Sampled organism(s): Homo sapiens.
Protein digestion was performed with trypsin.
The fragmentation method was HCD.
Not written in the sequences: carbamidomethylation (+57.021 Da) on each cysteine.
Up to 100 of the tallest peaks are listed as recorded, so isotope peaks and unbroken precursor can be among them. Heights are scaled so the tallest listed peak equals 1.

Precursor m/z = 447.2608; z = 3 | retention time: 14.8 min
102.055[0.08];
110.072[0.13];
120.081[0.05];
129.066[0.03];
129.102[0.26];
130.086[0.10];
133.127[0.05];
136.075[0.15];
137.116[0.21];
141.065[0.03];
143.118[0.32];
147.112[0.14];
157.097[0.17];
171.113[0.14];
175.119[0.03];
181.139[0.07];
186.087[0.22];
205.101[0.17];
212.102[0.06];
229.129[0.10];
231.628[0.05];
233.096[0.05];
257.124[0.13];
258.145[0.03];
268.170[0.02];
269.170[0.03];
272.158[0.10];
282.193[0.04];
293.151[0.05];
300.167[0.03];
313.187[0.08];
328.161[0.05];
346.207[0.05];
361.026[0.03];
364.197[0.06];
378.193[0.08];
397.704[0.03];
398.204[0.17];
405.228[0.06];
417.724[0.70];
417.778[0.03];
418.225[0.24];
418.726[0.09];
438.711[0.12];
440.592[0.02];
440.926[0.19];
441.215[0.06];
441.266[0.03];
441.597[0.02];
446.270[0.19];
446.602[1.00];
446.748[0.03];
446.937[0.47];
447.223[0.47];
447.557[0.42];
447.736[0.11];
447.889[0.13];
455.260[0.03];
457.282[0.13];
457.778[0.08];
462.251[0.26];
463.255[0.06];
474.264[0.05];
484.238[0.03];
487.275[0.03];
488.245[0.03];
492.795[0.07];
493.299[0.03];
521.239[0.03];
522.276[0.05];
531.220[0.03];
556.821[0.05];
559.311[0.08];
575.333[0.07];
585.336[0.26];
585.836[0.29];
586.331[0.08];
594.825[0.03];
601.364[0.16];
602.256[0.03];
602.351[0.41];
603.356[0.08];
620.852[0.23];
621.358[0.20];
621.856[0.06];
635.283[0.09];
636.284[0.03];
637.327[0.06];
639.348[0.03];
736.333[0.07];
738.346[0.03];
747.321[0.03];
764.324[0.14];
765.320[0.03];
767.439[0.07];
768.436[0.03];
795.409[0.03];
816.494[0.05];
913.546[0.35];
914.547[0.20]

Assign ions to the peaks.
* 147.112 = y1 +K
* 601.364 = y6
* 816.494 = y8 +SK
* 913.546 = y9 +P
* 457.282 = y9 2+
* 492.795 = y10 2+ +A
* 556.821 = y12 2+ +GA
* 585.336 = y13 2+ +G
* 620.852 = y14 2+ +A
* 171.113 = b2 +VA
* 129.102 = y1-H2O
* 130.086 = y1-NH3
* 143.118 = a2
* 186.087 = int(AGG)
* 257.124 = int(AGGA)
* 313.187 = int(PSK)
* 455.260 = int(PASAK)
* 493.299 = y10 2+ 13C
* 585.836 = y13 2+ 13C
* 621.358 = y14 2+ 13C
* 621.856 = y14 2+ 13C2
* 914.547 = y9 13C

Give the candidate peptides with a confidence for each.
#1 VAGGAAPSKPASAKK - 99%

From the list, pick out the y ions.
y1, y6, y8, y9, y10, y12, y13 and y14.

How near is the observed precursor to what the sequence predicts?
That is an error of -1.0 ppm, since the calculated m/z is 447.2613.

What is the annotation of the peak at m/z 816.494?
m/z 816.494 is assigned as y8, that is, the last 8 residues (SKPASAKK), charge 1+.

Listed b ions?
b2.